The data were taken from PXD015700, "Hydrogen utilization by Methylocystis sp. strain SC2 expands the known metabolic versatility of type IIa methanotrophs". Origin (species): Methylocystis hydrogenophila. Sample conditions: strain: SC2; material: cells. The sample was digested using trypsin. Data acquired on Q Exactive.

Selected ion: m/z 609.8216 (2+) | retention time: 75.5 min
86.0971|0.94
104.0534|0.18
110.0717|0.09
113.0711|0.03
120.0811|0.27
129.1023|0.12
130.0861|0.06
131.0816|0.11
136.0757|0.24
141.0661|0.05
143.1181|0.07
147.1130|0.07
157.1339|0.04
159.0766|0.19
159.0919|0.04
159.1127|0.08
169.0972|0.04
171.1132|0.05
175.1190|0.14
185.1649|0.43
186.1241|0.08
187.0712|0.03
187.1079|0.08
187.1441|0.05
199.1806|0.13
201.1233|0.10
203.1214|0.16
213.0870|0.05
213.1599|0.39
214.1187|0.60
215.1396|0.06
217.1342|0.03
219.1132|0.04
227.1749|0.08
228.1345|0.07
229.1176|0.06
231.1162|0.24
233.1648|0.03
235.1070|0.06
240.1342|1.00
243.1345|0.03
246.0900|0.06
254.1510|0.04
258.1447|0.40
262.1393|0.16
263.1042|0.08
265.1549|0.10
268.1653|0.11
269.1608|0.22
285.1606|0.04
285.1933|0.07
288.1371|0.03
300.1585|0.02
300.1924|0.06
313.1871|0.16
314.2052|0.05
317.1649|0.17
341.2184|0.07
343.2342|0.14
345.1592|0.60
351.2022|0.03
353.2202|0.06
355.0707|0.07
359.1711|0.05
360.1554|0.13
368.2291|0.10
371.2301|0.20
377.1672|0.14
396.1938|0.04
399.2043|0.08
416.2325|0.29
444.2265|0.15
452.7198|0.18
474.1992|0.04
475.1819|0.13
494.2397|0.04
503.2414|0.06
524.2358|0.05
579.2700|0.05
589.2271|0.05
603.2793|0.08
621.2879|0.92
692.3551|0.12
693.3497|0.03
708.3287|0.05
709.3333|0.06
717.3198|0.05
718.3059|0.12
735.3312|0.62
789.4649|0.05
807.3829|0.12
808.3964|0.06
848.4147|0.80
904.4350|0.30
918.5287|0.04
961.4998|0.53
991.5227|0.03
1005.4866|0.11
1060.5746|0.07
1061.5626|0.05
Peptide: ASVIINPFDDK
ID confidence: favoured
Alternatives: ASVILNPFDDK (outside chance)
I/L variants: identical fragment masses.
Measured neutral mass: 1217.629 Da
Ions assigned, assuming the first:
| m/z | ion |
|---|---|
| 86.0971 | Imm-L/I |
| 120.0811 | Imm-F |
| 129.1023 | y1-H2O |
| 130.0861 | y1-NH3 |
| 131.0816 | a2 |
| 141.0661 | b2-H2O |
| 147.1130 | y1 |
| 159.0766 | b2 |
| 159.1127 | internal-SV-CO |
| 169.0972 | internal-SV-H2O |
| 185.1649 | internal-VI-CO |
| 187.1079 | internal-SV |
| 199.1806 | internal-II-CO |
| 213.1599 | internal-VI |
| 227.1749 | internal-II |
| 228.1345 | internal-IN |
| 235.1070 | internal-FD-CO |
| 240.1342 | b3-H2O |
| 258.1447 | b3 |
| 262.1393 | y2 |
| 263.1042 | internal-FD |
| 300.1924 | internal-SVI |
| 341.2184 | internal-IIN |
| 343.2342 | a4 |
| 353.2202 | b4-H2O |
| 359.1711 | internal-NPF |
| 360.1554 | internal-PFD |
| 371.2301 | b4 |
| 377.1672 | y3 |
| 474.1992 | internal-NPFD |
| 475.1819 | internal-PFDD |
| 524.2358 | y4 |
| 603.2793 | y5-H2O |
| 621.2879 | y5 |
| 717.3198 | y6-H2O |
| 718.3059 | y6-NH3 |
| 735.3312 | y6 |
| 848.4147 | y7 |
| 961.4998 | y8 |
| 1060.5746 | y9 |